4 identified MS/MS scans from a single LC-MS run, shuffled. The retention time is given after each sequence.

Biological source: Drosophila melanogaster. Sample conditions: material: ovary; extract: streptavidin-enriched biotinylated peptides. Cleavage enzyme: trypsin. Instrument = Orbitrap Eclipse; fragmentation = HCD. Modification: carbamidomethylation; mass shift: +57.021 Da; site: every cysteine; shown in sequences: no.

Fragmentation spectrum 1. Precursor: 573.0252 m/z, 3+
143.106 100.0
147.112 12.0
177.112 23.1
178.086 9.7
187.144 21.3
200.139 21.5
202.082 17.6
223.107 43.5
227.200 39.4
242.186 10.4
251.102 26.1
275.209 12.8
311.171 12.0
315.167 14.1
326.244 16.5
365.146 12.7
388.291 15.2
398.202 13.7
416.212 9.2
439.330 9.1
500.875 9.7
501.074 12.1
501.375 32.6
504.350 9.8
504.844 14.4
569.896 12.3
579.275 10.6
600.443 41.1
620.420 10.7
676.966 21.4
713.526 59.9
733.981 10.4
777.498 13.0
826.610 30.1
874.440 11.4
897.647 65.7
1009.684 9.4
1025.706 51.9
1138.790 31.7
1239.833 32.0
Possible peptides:
#1 YSNLTLQALLVLLKK [99%]
What each peak is: 147.11 -> y1; 202.08 -> internal-SN; 223.11 -> a2; 242.19 -> internal-LK; 251.10 -> b2; 275.21 -> y2; 315.17 -> internal-SNL; 326.24 -> internal-LLV; 365.15 -> b3; 388.29 -> y3; 416.21 -> internal-SNLT; 439.33 -> internal-LLVL; 501.38 -> y4; 504.84 -> y9-NH3++; 569.90 -> y10++; 579.28 -> b5; 600.44 -> y5; 620.42 -> y11++; 676.97 -> y12++; 713.53 -> y6; 733.98 -> y13++; 777.50 -> y14++; 826.61 -> y7; 897.65 -> y8; 1025.71 -> y9; 1138.79 -> y10; 1239.83 -> y11
Retention time: 79.0 min

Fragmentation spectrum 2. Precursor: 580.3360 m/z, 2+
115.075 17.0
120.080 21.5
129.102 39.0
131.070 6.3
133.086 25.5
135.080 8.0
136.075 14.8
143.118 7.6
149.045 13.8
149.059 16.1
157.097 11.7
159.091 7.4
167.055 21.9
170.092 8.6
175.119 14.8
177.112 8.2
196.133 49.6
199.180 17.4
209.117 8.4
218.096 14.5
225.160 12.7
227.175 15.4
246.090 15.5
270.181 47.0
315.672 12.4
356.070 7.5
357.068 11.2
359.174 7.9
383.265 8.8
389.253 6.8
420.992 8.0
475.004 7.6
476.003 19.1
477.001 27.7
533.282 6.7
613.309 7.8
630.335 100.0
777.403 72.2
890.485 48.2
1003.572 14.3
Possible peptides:
#1 GVILFPWTAR [99%]
What each peak is: 120.08 -> imm(F); 129.10 -> a2; 157.10 -> b2; 159.09 -> imm(W); 175.12 -> y1; 199.18 -> internal-IL-CO; 227.18 -> internal-IL; 270.18 -> b3; 315.67 -> y5++; 383.27 -> b4; 533.28 -> y4; 613.31 -> y5-NH3; 630.34 -> y5; 777.40 -> y6; 890.49 -> y7; 1003.57 -> y8
Retention time: 62.3 min

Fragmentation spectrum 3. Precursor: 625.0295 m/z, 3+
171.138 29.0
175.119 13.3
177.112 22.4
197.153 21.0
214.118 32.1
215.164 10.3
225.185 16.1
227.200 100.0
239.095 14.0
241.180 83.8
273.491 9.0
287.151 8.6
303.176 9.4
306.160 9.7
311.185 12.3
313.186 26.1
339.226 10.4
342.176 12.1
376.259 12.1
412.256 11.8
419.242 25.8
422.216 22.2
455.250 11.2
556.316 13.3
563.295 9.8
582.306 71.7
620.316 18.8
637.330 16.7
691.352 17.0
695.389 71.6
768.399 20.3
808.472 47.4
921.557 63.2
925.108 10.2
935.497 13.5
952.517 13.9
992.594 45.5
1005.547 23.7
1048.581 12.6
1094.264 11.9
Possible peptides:
#1 VNVVQNNLALLIYLMR [99%]
What each peak is: 175.12 -> y1; 214.12 -> b2; 306.16 -> y2; 313.19 -> b3; 342.18 -> internal-VQN; 412.26 -> b4; 419.24 -> y3; 582.31 -> y4; 637.33 -> b6-NH3; 695.39 -> y5; 768.40 -> b7; 808.47 -> y6; 921.56 -> y7; 935.50 -> b9-NH3; 952.52 -> b9; 992.59 -> y8; 1048.58 -> b10-NH3
Retention time: 93.6 min

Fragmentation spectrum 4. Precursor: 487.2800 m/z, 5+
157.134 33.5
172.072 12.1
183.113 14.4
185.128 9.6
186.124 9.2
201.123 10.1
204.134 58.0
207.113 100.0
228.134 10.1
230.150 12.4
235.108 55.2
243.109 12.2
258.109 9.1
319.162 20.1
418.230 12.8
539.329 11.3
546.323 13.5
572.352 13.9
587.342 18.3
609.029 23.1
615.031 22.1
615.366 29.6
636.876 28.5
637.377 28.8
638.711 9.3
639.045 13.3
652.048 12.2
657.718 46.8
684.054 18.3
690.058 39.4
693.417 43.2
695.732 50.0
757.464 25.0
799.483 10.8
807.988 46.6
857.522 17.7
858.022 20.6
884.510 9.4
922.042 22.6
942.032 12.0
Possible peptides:
#1 YALNGAEVTKIVMQRLVKVDGK [99%]
What each peak is: 157.13 -> internal-AL-CO; 172.07 -> internal-NG; 183.11 -> internal-VT-H2O; 185.13 -> internal-AL; 186.12 -> y2-H2O; 201.12 -> internal-VT; 204.13 -> y2; 207.11 -> a2; 228.13 -> internal-LN; 230.15 -> internal-TK; 235.11 -> b2; 243.11 -> internal-NGA; 258.11 -> internal-GAE; 319.16 -> y3; 418.23 -> y4; 546.32 -> y5; 587.34 -> y10++; 615.03 -> y16+++; 615.37 -> y16+++ isotope; 636.88 -> y11++; 637.38 -> y11++ isotope; 638.71 -> y17+++; 639.05 -> y17+++ isotope; 657.72 -> y18+++; 693.42 -> y12++; 695.73 -> y19+++; 757.46 -> y13++; 799.48 -> y14-NH3++; 807.99 -> y14++; 857.52 -> y15++; 858.02 -> y15++ isotope; 922.04 -> y16++
Retention time: 51.7 min